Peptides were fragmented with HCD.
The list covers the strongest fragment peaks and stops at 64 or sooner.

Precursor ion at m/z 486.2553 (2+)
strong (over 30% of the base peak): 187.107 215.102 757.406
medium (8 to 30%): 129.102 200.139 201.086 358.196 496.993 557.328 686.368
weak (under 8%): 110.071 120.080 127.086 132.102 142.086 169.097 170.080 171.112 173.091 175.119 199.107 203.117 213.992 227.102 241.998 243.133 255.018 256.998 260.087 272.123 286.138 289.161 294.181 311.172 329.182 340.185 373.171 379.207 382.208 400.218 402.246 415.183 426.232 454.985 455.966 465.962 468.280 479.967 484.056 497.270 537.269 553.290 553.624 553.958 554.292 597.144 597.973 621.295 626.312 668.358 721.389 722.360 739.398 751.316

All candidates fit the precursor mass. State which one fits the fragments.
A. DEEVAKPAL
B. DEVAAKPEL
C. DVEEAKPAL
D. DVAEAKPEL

Answer: D
In terms of matched b and y ions, the counts are 1 for A, 4 for B, 4 for C and 9 for D.

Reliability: very high, 98%
Fragment assignments: y_1 132.102 | int. VA 171.112 | int. AE-CO 173.091 | a_2 187.107 | int. PE-CO 199.107 | int. AK 200.139 | int. AE 201.086 | b_2 215.102 | int. PE 227.102 | y_2-H2O 243.133 | int. AEA 272.123 | b_3 286.138 | int. EAK-H2O 311.172 | int. EAK 329.182 | y_3-H2O 340.185 | y_3 358.196 | y_7²⁺ 379.207 | int. AEAK 400.218 | b_4 415.183 | int. EAKP 426.232 | y_4-H2O 468.280 | y_5 557.328 | y_6-H2O 668.358 | y_6 686.368 | y_7-H2O 739.398 | y_7 757.406